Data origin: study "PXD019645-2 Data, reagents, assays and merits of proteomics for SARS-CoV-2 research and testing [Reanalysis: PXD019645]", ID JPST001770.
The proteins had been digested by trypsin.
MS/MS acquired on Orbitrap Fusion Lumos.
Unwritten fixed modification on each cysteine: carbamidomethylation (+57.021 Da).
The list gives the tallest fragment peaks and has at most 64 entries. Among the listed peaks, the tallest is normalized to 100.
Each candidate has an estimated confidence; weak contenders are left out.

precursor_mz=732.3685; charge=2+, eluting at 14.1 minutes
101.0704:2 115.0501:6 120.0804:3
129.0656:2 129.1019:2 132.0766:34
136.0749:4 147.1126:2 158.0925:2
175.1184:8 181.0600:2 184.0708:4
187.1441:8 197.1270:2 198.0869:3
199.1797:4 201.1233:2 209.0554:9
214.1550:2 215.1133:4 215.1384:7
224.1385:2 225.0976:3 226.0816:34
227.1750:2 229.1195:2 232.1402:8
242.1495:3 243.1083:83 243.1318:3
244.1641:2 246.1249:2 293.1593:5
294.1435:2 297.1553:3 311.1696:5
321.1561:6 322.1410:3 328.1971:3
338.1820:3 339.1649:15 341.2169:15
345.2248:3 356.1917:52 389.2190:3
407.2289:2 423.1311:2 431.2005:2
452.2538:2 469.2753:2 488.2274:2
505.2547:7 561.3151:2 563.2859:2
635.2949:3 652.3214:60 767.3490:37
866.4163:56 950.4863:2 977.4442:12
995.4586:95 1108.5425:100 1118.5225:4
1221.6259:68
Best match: NQLLEVDFCIGR (confidence 99%)
Molecular formula: C63H102N18O20S
Calculated monoisotopic mass: 1462.7238 Da
Precursor error: -1.0 ppm
Share of listed intensity explained: 84%
Bond coverage: 10 of 11
Precursor neutral mass: 1462.722 Da
Stretches of unproven order: N1-Q2
Marked peaks:
ion	m/z
y9	1108.5425
y8	995.4586
b2	243.1083
y10	1221.6259
y5	652.3214
y7	866.4163
b3	356.1917
y6	767.3490
b2-NH3	226.0816
b3-NH3	339.1649
y8-H2O	977.4442
y2	232.1402
y1	175.1184
y4	505.2547
internal-LE-CO	215.1384
internal-LL-CO	199.1797
a2	215.1133
internal-QL	242.1495
immonium F	120.0804
a3	328.1971
internal-LE	243.1318
y3	345.2248
b3-H2O	338.1820
y5-NH3	635.2949
b2-H2O	225.0976
y4-NH3	488.2274
internal-DFC	423.1311
b4-NH3	452.2538
immonium Q	101.0704
internal-EV-CO	201.1233
internal-QL-CO	214.1550
b4	469.2753
internal-LL	227.1750
y1-NH3	158.0925
internal-EV	229.1195